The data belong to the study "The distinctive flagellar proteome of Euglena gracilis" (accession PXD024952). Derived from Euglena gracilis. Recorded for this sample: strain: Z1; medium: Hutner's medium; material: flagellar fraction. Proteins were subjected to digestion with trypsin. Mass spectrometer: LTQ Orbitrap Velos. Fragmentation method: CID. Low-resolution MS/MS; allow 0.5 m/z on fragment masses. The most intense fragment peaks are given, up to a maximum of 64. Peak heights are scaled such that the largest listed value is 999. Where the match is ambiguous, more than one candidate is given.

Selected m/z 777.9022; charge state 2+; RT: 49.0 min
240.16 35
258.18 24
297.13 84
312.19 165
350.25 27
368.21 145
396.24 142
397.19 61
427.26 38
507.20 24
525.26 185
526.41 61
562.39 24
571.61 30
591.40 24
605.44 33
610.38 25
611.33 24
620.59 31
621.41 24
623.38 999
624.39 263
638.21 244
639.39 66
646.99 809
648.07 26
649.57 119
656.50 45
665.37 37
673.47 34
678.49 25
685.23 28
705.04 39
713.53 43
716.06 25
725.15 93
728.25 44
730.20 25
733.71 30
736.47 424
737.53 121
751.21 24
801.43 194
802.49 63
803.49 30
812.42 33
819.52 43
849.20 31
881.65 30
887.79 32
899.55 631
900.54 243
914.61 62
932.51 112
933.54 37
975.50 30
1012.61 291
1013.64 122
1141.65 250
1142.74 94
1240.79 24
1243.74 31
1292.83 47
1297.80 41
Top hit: EQGVEIYLPVDHR (confident)
Mods: none
Molecular formula: C69H107N19O22
Calculated monoisotopic mass: 1553.7838 Da
Precursor mass error: +3.9 ppm
Matched intensity: 68%
Backbone bonds with an ion: 10 of 12
From protein: Phosphoglycerate kinase (PGKS, Q66PT2)
Precursor neutral mass: 1553.790 Da
Ion assignments: {"y5": 623.38, "y7": 899.55, "y6": 736.47, "y8": 1012.61, "y5 iso1": 624.39, "y9": 1141.65, "y7 iso1": 900.54, "b7-H2O": 801.43, "b5-H2O": 525.26, "y2": 312.19, "b4-H2O": 396.24, "y8 iso1": 1013.64, "y6 iso1": 737.53, "y11²⁺": 649.57, "b8": 932.51, "y9 iso1": 1142.74, "b3-H2O": 297.13, "b8-H2O": 914.61, "b6": 656.50, "b7": 819.52, "y12²⁺": 713.53, "y11": 1297.80, "y3": 427.26, "b8 iso1": 933.54, "b2-H2O": 240.16, "y5-H2O": 605.44, "b11": 1243.74, "b2": 258.18, "y10": 1240.79}